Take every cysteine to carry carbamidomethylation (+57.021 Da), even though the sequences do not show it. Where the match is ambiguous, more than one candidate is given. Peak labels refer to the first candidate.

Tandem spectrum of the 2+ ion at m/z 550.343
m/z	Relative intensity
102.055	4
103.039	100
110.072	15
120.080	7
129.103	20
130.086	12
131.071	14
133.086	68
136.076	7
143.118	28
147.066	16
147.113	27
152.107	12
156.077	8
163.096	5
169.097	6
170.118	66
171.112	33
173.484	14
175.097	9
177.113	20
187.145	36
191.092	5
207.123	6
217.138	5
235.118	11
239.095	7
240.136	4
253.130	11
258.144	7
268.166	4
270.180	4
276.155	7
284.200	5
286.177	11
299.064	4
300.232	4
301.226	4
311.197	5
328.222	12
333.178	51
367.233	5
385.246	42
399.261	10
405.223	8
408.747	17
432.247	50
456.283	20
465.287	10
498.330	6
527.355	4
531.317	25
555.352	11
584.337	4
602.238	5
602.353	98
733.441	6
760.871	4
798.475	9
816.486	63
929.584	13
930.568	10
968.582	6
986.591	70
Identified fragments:
  147.113 y1 +K
  276.155 y2 +E
  333.178 y3 +G
  432.247 y4 +V
  531.317 y5 +V
  602.353 y6 +A
  816.486 y7 +K(hib)
  408.747 y7(2+)
  465.287 y8(2+) +L
  986.591 y9 +G
  171.112 b2 +IG
  284.200 b3 +L
  498.330 b4 +K(hib)
  129.103 y1-H2O
  130.086 y1-NH3
  258.144 y2-H2O
  584.337 y6-H2O
  798.475 y7-H2O
  456.283 y8-H2O(2+)
  968.582 y9-H2O
  143.118 a2
  270.180 int AVV
  286.177 int K(hib)A
  300.232 int LK(hib)-CO
  328.222 int LK(hib)
  385.246 int GLK(hib)
  399.261 int LK(hib)A
  102.055 imm. E
Likeliest peptide: IGLK(hib)AVVGEK, 75%; else LGLK(hib)AVVGEK, 15%
I/L variants: identical fragment masses.
Precursor neutral mass: 1098.671 Da

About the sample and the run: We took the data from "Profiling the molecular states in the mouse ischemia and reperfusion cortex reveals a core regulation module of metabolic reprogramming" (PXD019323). organism=Mus musculus. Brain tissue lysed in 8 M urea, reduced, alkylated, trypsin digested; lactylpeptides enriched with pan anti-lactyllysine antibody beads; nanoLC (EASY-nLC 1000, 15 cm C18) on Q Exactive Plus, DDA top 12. Protease: trypsin. The instrument was Q Exactive Plus, and the fragmentation method was HCD.